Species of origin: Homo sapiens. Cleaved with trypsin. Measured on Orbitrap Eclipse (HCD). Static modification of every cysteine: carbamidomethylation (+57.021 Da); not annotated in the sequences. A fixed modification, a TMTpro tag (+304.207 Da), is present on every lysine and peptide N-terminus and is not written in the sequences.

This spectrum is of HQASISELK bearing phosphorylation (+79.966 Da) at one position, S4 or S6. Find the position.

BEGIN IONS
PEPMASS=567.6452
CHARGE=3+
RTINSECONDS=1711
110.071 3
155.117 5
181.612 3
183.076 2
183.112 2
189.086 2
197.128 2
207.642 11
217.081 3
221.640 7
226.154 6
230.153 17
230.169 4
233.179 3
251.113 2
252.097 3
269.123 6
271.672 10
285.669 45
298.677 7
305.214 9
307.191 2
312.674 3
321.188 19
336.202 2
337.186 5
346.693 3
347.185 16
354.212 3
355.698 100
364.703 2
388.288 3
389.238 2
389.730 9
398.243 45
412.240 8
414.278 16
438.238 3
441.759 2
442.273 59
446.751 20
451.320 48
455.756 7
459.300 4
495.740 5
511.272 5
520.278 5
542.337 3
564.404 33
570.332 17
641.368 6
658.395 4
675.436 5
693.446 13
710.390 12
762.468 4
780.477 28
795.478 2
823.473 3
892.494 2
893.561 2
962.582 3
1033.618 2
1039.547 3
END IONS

The modified site is S4, giving HQAS(+79.97)ISELK. Ion evidence (y4 at 780.477 and y5 at 893.561) fits S4, not S6.

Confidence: confident
What each peak is:
110.071	H immonium
189.086	internal SE-28
217.081	internal SE
221.640	b1^2
285.669	b2^2
305.214	tag ion
312.674	b3-17^2
321.188	b3^2
355.698	b4-98^2
412.240	b5-98^2
414.278	a1
442.273	b1
451.320	y1
455.756	b6-98^2
495.740	b6-18^2
520.278	b7-98^2
542.337	a2
564.404	y2
570.332	b2
641.368	b3
675.436	y3-18
693.446	y3
710.390	b4-98
762.468	y4-18
780.477	y4
823.473	b5-98
893.561	y5
962.582	y6-98
1033.618	y7-98
1039.547	b7-98